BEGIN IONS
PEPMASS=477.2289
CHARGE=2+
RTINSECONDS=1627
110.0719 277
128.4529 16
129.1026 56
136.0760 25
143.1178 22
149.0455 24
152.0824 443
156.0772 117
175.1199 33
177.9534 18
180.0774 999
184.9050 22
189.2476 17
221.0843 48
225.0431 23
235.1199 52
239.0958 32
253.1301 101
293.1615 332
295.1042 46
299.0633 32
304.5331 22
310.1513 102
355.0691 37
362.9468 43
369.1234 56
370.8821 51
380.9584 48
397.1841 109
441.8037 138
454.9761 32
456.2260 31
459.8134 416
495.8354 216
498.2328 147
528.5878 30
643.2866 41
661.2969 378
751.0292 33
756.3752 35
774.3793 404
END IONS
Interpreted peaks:
  156.0772 y1+
  253.1301 y2+
  310.1513 y3+
  397.1841 y4+
  498.2328 y5+
  661.2969 y6+
  774.3793 y7+
  180.0774 b1+
  293.1615 b2+
  456.2260 b3+
  235.1199 y2-H2O+
  643.2866 y6-H2O+
  756.3752 y7-H2O+
  152.0824 a1+
  110.0719 immonium H
  136.0760 immonium Y
Best hit: [Acetyl]-HLYTSGPH
How sure: 99%
Modifications: acetylation on the N-terminus | Molecular formula: C43H60N12O13 | Precursor error: +3.1 ppm | Intensity explained: 70% | Bond coverage: 7 of 7 | Protein match: Fibroblast growth factor 19 (FGF19, O95750) | Protein positions: 46-53 | Order not shown by the fragments: none

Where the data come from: Sample: Homo sapiens. Which fragmentation method? HCD.